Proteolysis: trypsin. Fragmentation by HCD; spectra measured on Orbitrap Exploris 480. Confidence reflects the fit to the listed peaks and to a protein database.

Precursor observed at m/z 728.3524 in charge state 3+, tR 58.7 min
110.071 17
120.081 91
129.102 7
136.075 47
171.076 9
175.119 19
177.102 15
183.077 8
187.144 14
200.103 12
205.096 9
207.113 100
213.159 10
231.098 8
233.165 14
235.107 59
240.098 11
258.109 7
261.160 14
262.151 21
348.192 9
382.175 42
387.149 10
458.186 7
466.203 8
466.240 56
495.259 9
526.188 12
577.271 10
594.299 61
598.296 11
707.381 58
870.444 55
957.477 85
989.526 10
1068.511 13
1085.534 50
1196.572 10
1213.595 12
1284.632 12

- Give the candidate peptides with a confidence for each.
  1. SFFLSSTEAQQSYLQGFSR: secure, 99%

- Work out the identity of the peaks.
  - y1, 175.119
- y2, 262.151
- y4, 466.240
- y5, 594.299
- y6, 707.381
- y7, 870.444
- y8, 957.477
- y9, 1085.534
- y10, 1213.595
- y11, 1284.632
- b2, 235.107
- b3, 382.175
- b4, 495.259
- y5-NH3, 577.271
- y9-NH3, 1068.511
- y10-NH3, 1196.572
- y10-H2O++, 598.296
- a2, 207.113
- int. GF-CO, 177.102
- int. AQ, 200.103
- int. GF, 205.096
- int. TE, 231.098
- int. FL-CO, 233.165
- int. FL, 261.160
- int. FLS, 348.192
- F immonium, 120.081
- Y immonium, 136.075

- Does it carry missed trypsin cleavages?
  It has none.

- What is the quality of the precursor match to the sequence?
  With a calculated m/z of 728.3516, the error comes to +1.0 ppm.

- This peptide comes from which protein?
  Beta-conglycinin alpha subunit 1 (CG-3, P0DO16, Glycine max), residues 321 to 339 (not unique: other genes encoding it, 5).

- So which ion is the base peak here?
  Peak at m/z 207.113, assigned a2: the first 2 residues (SF), charge 1+, minus CO.